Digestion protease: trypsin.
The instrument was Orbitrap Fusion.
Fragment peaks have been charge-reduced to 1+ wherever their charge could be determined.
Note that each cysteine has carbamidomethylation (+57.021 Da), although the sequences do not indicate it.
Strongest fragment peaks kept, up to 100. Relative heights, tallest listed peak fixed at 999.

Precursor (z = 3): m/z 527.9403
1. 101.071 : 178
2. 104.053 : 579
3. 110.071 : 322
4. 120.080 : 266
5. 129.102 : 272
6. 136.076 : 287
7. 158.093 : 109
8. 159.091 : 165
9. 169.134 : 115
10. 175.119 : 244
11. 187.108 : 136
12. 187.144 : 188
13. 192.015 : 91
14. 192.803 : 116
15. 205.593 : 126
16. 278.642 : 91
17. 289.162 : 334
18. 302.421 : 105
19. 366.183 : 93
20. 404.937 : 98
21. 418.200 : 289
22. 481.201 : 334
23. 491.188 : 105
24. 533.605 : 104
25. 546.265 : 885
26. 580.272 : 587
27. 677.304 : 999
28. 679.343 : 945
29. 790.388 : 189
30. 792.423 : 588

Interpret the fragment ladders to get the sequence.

For precursor m/z 527.9403 and charge 3+: neutral mass 1580.799 Da.

y series | from C-terminus | start H2O + H+ (19.018):
y1 175.119: +156.101 = R
y2 289.162: +114.043 = N
y3 418.200: +129.038 = E
y4 546.265: +128.065 = Q
y5 677.304: +131.039 = M
y6 790.388: +113.084 = L/I
The gap from the last y ion to the whole peptide (MH+) is 791.42, which corresponds to a gap, not read here

With a proton (1.007) as the starting point, the b ladder from the N-terminus reads:
b(n) 481.201: +480.194 = a gap, not read here
b(n) 580.272: +99.071 = V
b(n) 679.343: +99.071 = V
b(n) 792.423: +113.080 = L/I

From these steps alone: [480.194 Da]VVLLMQENR. Any L could be I.

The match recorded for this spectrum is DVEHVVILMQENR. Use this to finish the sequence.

DVEH weighs 480.197, for the gap of 480.194.
The peptide's calculated mass is 1580.798 Da.

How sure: near certain
Explained peaks:
mz,ion
101.071,Imm-Q
104.053,Imm-M
110.071,Imm-H
158.093,y1-NH3
175.119,y1
187.108,a2
289.162,y2
418.200,y3
481.201,b4
546.265,y4
580.272,b5
677.304,y5
679.343,b6
790.388,y6
792.423,b7